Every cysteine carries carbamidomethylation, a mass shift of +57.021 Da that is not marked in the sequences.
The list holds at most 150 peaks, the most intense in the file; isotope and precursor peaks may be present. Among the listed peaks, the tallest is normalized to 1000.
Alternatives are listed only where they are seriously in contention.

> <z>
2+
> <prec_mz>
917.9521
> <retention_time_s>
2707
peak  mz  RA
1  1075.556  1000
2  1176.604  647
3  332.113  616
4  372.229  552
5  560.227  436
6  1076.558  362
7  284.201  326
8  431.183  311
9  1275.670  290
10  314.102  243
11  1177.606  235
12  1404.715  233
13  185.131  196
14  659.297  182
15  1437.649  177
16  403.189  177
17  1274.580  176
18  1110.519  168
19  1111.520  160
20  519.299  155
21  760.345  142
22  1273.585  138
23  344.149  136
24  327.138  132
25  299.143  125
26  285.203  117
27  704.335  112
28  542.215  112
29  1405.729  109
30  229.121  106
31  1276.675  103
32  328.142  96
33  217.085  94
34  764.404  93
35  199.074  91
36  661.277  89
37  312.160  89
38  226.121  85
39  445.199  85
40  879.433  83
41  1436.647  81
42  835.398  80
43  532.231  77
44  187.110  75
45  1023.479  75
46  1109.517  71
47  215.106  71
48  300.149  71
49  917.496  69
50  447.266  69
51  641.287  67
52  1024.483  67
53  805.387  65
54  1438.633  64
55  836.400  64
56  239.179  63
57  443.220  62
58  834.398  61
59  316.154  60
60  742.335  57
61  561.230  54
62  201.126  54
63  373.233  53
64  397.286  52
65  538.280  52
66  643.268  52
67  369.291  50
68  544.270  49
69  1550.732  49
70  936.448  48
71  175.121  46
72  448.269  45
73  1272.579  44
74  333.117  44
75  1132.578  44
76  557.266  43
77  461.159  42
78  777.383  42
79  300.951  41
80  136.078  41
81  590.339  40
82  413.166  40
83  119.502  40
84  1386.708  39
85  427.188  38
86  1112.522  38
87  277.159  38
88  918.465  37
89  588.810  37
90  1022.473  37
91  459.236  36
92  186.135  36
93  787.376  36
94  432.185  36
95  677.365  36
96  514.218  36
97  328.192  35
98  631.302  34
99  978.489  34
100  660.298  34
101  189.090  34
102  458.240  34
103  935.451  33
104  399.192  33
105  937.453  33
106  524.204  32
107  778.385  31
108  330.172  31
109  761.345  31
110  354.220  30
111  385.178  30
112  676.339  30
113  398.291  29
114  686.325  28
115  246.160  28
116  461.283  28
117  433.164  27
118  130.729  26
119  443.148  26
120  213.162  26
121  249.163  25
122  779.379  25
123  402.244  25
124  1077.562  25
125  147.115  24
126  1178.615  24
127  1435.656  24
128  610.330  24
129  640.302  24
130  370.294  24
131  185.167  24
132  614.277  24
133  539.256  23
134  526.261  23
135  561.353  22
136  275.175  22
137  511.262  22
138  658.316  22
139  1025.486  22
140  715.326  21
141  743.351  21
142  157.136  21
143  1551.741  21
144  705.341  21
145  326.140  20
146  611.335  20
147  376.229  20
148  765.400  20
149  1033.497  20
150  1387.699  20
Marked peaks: 147.115 [y1 +K]; 275.175 [y2 +Q]; 372.229 [y3 +P]; 519.299 [y4 +F]; 590.339 [y5 +A]; 677.365 [y6 +S]; 764.404 [y7 +S]; 879.433 [y8 +D]; 1075.556 [y10 +PV]; 538.280 [y10 2+]; 1176.604 [y11 +T]; 588.810 [y11 2+]; 1275.670 [y12 +V]; 1404.715 [y13 +E]; 217.085 [b2 +DT]; 332.113 [b3 +D]; 431.183 [b4 +V]; 560.227 [b5 +E]; 659.297 [b6 +V]; 760.345 [b7 +T]; 354.220 [y3-H2O]; 1386.708 [y13-H2O]; 199.074 [b2-H2O]; 314.102 [b3-H2O]; 542.215 [b5-H2O]; 641.287 [b6-H2O]; 742.335 [b7-H2O]; 189.090 [a2]; 403.189 [a4]; 532.231 [a5]; 631.302 [a6]; 187.110 [int. DV-CO]; 201.126 [int. VT]; 215.106 [int. DV]; 226.121 [int. PQ]; 229.121 [int. VE]; 312.160 [int. PVD]; 316.154 [int. TDV]; 326.140 [int. DVE-H2O]; 328.192 [int. VEV]; 330.172 [int. EVT]; 344.149 [int. DVE]; 399.192 [int. PVDS]; 443.220 [int. DVEV]; 445.199 [int. TDVE]; 557.266 [int. PVDSSA]; 333.117 [b3 M+1]; 373.233 [y3 M+1]; 432.185 [b4 M+1]; 561.230 [b5 M+1]; 660.298 [b6 M+1]; 761.345 [b7 M+1]; 1076.558 [y10 M+1]; 1077.562 [y10 M+2]; 1177.606 [y11 M+1]; 1178.615 [y11 M+2]; 1276.675 [y12 M+1]; 1405.729 [y13 M+1]
Interpretation: DTDVEVTPVDSSAFPQK
Posterior probability: 99%
Modifications: none; Molecular formula: C79H123N19O31; Calculated monoisotopic mass: 1833.8632 Da; Explained intensity: 62%; Neutral mass: 1833.890 Da; Residues whose order the peaks leave open: D1-T2, P8-V9
Further peaks fit a co-eluting peptide: IAVIYYSSTGGNTQMAR (2+, m/z 916.46): 175.121 [y1]; 185.131 [b2]; 246.160 [y2]; 284.201 [b3]; 397.286 [b4]; 834.398 [y8]; 935.451 [y9]; 1109.517 [y11]; 1272.579 [y12]

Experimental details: Recorded for this sample: material: bacterial cells; medium: meat simulation medium; time: exponential growth phase. The proteins were cleaved with trypsin. Acquired on Q Exactive HF-X with HCD.